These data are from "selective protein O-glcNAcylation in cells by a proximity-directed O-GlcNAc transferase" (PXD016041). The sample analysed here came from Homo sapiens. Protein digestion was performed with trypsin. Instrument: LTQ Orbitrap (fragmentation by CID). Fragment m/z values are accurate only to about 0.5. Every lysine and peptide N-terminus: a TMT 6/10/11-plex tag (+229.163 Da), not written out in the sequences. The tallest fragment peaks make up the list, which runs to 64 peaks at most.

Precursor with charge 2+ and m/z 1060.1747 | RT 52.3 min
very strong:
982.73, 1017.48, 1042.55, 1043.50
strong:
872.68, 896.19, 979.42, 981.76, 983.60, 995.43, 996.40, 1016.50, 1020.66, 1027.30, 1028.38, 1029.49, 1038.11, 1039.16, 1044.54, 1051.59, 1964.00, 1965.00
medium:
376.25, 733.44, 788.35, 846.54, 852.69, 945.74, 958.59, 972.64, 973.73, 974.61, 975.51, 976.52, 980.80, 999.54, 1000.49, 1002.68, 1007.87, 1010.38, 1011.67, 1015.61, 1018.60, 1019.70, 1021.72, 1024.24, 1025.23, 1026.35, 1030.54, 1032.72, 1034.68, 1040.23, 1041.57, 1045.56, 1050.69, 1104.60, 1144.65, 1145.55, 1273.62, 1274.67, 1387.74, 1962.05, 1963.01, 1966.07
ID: VSELKEELKK [good, 90%]
Modified residues: only the fixed ones
Formula: C85[13C]16H175N17[15N]4O26
Theoretical neutral mass: 2118.3435 Da
Protein's organism: Homo sapiens
Residues the ladder does not order: L4-K5
Fragment matches: 376.25: y1; 733.44: y2; 788.35: y7^2; 846.54: y3; 852.69: y8^2; 872.68: b9^2; 896.19: y9^2; 958.59: y4-17; 975.51: y4; 976.52: y4+i; 1015.61: b5; 1104.60: y5; 1144.65: b6; 1145.55: b6+i; 1273.62: b7